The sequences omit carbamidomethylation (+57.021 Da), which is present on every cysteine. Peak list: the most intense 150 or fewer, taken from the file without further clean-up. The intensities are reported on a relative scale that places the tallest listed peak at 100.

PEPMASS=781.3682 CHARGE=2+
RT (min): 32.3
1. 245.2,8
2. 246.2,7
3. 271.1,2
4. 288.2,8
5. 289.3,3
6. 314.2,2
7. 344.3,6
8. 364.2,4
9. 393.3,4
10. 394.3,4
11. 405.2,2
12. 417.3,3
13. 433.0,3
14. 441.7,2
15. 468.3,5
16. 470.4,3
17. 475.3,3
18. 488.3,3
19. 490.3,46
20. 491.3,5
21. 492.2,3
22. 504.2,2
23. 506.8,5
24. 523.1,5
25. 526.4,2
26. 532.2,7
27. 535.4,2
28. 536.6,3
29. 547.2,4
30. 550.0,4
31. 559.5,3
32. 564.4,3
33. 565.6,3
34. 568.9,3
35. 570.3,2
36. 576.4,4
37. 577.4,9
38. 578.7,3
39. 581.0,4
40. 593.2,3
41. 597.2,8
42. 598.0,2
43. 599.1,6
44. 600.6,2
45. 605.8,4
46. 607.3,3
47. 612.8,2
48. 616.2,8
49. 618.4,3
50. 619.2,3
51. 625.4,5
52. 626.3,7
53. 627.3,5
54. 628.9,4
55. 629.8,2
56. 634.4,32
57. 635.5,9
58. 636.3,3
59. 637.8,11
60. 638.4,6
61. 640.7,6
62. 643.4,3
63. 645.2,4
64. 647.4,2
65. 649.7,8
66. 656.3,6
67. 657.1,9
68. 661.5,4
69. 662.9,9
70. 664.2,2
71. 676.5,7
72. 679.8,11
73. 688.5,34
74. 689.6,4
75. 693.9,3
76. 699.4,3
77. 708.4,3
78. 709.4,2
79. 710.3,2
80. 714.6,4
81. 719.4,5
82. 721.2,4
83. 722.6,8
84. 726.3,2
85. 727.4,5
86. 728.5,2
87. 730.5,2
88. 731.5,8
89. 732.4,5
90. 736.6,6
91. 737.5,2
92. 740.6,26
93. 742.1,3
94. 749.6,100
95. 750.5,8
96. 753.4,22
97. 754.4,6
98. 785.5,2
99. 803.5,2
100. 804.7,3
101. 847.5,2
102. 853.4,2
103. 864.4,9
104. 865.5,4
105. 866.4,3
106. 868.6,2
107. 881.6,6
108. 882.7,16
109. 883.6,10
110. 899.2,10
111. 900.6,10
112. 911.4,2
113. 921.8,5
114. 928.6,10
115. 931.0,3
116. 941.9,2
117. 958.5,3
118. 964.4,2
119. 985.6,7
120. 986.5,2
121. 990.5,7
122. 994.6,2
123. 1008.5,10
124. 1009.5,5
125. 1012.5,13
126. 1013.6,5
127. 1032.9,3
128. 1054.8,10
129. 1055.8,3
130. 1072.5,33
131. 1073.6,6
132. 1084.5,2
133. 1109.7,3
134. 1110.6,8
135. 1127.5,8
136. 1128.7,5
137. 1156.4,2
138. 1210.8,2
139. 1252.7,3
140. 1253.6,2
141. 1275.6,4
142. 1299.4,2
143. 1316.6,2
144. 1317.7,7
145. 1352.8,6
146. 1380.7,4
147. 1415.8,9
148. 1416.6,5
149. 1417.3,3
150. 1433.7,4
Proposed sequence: GETM[Oxidation]DLQHGSPFVK
Reliability: 99%
Modified residues: oxidation on M4
Mass error: -1.5 ppm
Cleavages seen: 10 of 13
Protein: L-lactate dehydrogenase (LDHAL6B, A0A0K0KW08)
Residues: 109-122
Species: Sus scrofa
Order not fixed by the main ion series: G1-E2, M4-D5, Q7-H8
Fragment matches: 288.2 = b3, 393.3 = y3, 490.3 = y4, 491.3 = y4 13C, 532.2 = b5-H2O, 577.4 = y5, 634.4 = y6, 635.5 = y6 13C, 637.8 = y11++, 688.5 = y12++, 899.2 = y8, 911.4 = b8-NH3, 928.6 = b8, 1012.5 = y9, 1013.6 = y9 13C, 1072.5 = b10, 1073.6 = b10 13C, 1110.6 = y10-NH3, 1316.6 = b12, 1415.8 = b13, 1416.6 = b13 13C

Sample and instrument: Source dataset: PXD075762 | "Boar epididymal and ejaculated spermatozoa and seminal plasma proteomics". Taxon: Sus scrofa domesticus. Experimental condition: strain: Pietrain; material: epididymal spermatozoa; health: mature fertile; fraction: gel band 19; extract: SDS extraction, SDS-PAGE in-gel tryptic digest. Digest: trypsin. The instrument was LTQ Orbitrap Velos, and the fragmentation method was CID. Fragment masses are of low resolution, good to about 0.5 m/z.